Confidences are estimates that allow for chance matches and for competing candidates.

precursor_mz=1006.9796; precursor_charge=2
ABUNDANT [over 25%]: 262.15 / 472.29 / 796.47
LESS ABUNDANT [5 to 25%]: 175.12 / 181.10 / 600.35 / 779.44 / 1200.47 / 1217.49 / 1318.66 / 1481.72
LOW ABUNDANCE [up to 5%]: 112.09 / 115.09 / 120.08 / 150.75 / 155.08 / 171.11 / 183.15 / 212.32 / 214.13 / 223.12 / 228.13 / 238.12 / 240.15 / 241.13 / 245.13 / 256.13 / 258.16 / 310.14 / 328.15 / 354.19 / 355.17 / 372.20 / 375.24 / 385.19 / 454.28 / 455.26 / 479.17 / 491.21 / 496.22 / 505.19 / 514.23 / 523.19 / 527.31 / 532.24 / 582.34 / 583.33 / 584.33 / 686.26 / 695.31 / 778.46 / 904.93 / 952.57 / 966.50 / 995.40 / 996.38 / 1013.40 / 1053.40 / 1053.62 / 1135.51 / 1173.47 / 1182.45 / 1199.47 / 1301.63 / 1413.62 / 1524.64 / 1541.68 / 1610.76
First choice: FGPTEYC(+47.98)NTRPVQPISR (very likely)
Modified residues: trioxidation on C7
Intensity explained: 88%
Protein: Scleritin (I1VRM5)
Precursor neutral mass: 2011.945 Da
Residues whose order the peaks leave open: F1-G2, P3-T4, P11-V12
Annotation: 796.47 [y7], 472.29 [y4], 262.15 [y2], 1318.66 [y11], 175.12 [y1], 600.35 [y5], 1481.72 [y12], 1217.49 [b10], 1200.47 [b10-NH3], 779.44 [y7-NH3], 240.15 [int(TR-H2O)], 258.16 [int(TR)], 372.20 [int(NTR)], 584.33 [y10²⁺], 582.34 [y5-H2O], 238.12 [int(GPT-H2O)], 1053.62 [y9], 455.26 [y4-NH3], 514.23 [b5-H2O], 1199.47 [b10-H2O], 385.19 [b4-H2O], 583.33 [y5-NH3], 1610.76 [y13], 952.57 [y8], 120.08 [imm F], 532.24 [b5], 1301.63 [y11-NH3], 245.13 [y2-NH3], 1524.64 [b13-NH3], 112.09 [imm R-NH3], 310.14 [int(PTE-H2O)], 491.21 [int(PTEY)], 328.15 [int(PTE)], 354.19 [int(NTR-H2O)], 904.93 [y15²⁺], 375.24 [y3], 695.31 [b6], 523.19 [int(C(+47.98)NTR)], 527.31 [y9²⁺], 256.13 [int(GPT)], 1413.62 [b12], 454.28 [y4-H2O], 228.13 [int(VQ)], 778.46 [y7-H2O], 155.08 [int(GP)], 1541.68 [b13]

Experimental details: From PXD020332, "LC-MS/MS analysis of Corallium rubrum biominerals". Species: Corallium rubrum. The sample: material: axial skeleton; extract: insoluble organic matrix (acetic acid insoluble); setting: aquarium-cultured colonies, 18 °C seawater. Digestion: trypsin. Acquired on Q Exactive HF.